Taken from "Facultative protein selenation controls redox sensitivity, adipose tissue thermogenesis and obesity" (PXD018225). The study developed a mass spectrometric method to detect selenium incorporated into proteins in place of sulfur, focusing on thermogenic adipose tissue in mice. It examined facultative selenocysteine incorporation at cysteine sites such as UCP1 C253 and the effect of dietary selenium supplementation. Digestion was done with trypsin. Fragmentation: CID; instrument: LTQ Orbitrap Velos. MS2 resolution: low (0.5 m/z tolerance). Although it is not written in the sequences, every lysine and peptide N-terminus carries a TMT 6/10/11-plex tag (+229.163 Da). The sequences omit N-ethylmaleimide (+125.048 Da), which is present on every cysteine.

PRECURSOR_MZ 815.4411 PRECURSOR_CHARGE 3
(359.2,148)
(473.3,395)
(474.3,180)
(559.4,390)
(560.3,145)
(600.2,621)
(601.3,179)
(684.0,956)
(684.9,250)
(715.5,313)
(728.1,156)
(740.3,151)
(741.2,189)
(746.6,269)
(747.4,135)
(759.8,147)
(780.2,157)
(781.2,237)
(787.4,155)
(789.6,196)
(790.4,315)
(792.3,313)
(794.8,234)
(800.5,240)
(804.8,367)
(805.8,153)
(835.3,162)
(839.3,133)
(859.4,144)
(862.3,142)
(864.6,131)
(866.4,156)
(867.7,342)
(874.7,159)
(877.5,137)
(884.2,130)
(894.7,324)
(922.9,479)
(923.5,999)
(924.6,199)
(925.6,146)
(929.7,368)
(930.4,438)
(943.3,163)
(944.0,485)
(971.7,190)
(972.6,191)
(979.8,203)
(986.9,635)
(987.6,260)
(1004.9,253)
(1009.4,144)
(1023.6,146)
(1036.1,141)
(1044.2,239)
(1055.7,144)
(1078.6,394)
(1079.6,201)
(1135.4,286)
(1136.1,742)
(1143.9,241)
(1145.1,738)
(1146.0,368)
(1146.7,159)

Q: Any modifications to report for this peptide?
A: Modifications to report: none.

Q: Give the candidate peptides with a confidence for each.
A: ELSPPLPDKFFDYFDR, confident

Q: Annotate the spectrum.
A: {"359.2": "b1", "559.4": "b3", "560.3": "b3 13C", "600.2": "y4", "601.3": "y4 13C", "684.0": "y8^2+", "715.5": "y5", "792.3": "b10^2+", "862.3": "y6", "866.4": "b6", "922.9": "b12^2+", "986.9": "y14^2+", "1004.9": "b13^2+", "1009.4": "y7", "1078.6": "b8 or b14^2+"}

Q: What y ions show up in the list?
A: y4, y5, y6, y7, y8 and y14.